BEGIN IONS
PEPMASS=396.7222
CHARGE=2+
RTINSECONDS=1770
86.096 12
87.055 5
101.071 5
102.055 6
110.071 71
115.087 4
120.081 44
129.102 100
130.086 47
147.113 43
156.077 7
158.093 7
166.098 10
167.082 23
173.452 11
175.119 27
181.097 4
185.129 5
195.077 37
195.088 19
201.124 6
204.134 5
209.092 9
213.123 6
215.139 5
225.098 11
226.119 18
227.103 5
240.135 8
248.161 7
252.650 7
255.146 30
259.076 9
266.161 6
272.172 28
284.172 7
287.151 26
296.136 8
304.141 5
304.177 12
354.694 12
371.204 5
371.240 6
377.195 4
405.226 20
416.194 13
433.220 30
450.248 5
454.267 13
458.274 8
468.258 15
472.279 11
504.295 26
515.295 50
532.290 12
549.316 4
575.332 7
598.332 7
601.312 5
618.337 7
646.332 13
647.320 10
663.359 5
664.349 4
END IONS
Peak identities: 147.113 is y1, 215.139 is b2, 371.240 is b3, 458.274 is b4, 515.295 is b5, 646.332 is b6, 129.102 is y1-H2O, 130.086 is y1-NH3, 618.337 is a6, 86.096 is L/I immonium
Suggested sequence: TIRSGMK (confidence 98%)
Molecular formula: C32H61N11O10S
Monoisotopic mass: 791.4324 Da
Mass error: -3.2 ppm
Bond coverage: 5 of 6
Organism: Fusobacterium nucleatum

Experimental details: The specimen is from Fusobacterium nucleatum subsp. nucleatum ATCC 23726. Sample details: strain: ATCC 23726; material: cells; genome: NZ_CP028109.1. The proteins were cleaved with trypsin. Instrument: Orbitrap Fusion; fragmentation: HCD.